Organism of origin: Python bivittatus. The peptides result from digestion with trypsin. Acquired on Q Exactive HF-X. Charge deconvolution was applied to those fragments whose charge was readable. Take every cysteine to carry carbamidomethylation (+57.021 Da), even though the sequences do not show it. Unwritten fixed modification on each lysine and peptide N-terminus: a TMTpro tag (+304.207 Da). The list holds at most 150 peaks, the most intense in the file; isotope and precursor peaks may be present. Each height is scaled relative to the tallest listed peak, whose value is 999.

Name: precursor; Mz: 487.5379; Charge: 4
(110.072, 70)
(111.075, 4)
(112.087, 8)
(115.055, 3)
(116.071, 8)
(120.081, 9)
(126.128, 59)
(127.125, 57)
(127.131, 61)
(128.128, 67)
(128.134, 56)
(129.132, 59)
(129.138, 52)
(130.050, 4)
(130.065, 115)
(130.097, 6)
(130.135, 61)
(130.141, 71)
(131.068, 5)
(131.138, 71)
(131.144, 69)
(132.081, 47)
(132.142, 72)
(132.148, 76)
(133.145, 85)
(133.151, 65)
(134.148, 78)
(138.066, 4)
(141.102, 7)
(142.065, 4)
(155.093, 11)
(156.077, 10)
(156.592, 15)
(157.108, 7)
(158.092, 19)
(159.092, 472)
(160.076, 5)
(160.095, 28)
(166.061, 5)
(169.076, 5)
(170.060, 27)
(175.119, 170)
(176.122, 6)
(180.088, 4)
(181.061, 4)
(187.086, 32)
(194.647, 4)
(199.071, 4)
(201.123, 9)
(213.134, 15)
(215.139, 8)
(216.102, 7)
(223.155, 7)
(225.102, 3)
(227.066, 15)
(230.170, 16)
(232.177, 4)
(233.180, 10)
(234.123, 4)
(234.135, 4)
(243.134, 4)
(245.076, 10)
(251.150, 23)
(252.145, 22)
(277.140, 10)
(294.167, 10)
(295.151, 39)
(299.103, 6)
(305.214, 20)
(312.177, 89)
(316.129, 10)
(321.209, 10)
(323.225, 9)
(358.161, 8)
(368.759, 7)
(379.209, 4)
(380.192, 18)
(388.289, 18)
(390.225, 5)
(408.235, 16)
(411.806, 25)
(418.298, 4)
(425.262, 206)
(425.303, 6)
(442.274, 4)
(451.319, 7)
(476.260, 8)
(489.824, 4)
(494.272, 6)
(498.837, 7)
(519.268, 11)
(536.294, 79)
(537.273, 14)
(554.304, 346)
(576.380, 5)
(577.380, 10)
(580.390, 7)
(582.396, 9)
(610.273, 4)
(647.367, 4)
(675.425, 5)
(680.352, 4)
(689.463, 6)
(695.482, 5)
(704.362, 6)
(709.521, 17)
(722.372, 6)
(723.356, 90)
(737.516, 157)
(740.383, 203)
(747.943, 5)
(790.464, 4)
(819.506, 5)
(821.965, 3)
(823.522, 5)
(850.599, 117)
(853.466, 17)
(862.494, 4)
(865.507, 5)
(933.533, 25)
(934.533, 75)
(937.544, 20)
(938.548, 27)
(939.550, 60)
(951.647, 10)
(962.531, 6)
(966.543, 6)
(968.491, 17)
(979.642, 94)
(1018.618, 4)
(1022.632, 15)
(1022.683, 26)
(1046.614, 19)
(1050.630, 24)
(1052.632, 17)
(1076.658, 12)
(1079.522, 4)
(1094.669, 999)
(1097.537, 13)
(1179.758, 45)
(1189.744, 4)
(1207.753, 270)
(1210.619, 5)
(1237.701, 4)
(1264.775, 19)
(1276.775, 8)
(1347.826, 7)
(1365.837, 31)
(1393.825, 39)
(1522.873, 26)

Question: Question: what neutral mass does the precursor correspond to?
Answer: Applying (m/z − 1.00728) × 4 yields 1946.122 Da.

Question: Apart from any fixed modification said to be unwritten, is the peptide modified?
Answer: Modifications to report: none.

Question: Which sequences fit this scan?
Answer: KIEDLWELHR, high, 99%

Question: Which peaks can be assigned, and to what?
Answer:
- Imm-H, 110.07
- Imm-H iso1, 111.08
- Imm-R-NH3, 112.09
- reporter ion, 126.13
- reporter ion, 127.13
- reporter ion, 127.13
- reporter ion, 128.13
- reporter ion, 128.13
- reporter ion, 129.13
- reporter ion, 129.14
- reporter ion, 130.14
- reporter ion, 130.14
- reporter ion, 131.14
- reporter ion, 131.14
- reporter ion, 132.14
- reporter ion, 132.15
- reporter ion, 133.15
- reporter ion, 133.15
- reporter ion, 134.15
- y2++, 156.59
- y1-H2O+, 157.11
- y1-NH3+, 158.09
- Imm-W, 159.09
- Imm-W iso1, 160.10
- y1+, 175.12
- y1+ iso1, 176.12
- y3++, 213.13
- int. IE-CO, 215.14
- int. LH-CO, 223.16
- int. ED-H2O, 227.07
- int. IE, 243.13
- int. ED, 245.08
- int. LH, 251.15
- y2-H2O+, 294.17
- y2-NH3+, 295.15
- tag ion, 305.21
- y2+, 312.18
- int. WE, 316.13
- int. IED, 358.16
- int. ELH, 380.19
- y3-NH3+, 408.24
- y3+, 425.26
- y4-H2O+, 536.29
- y4-NH3+, 537.27
- y4+, 554.30
- a1+, 709.52
- y5-H2O+, 722.37
- y5-NH3+, 723.36
- b1+, 737.52
- y5+, 740.38
- b2+, 850.60
- y6+, 853.47
- a3+, 951.65
- y7+, 968.49
- b3+, 979.64
- b4-H2O+, 1076.66
- y8-H2O+, 1079.52
- b4+, 1094.67
- y8+, 1097.54
- a5+, 1179.76
- b5-H2O+, 1189.74
- b5+, 1207.75
- y9+, 1210.62
- a6+, 1365.84
- b6+, 1393.83
- b7+, 1522.87

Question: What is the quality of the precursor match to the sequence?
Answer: The deviation from the calculated m/z of 487.5381 is -0.5 ppm.

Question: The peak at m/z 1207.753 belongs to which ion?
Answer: The ion b5+ accounts for m/z 1207.753: the first 5 residues (KIEDL), charge 1+.

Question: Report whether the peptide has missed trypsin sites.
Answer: The sequence shows 1: after K1.

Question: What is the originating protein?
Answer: D-aspartate oxidase (DDO, A0A9F2WBY0), residues 165 to 174.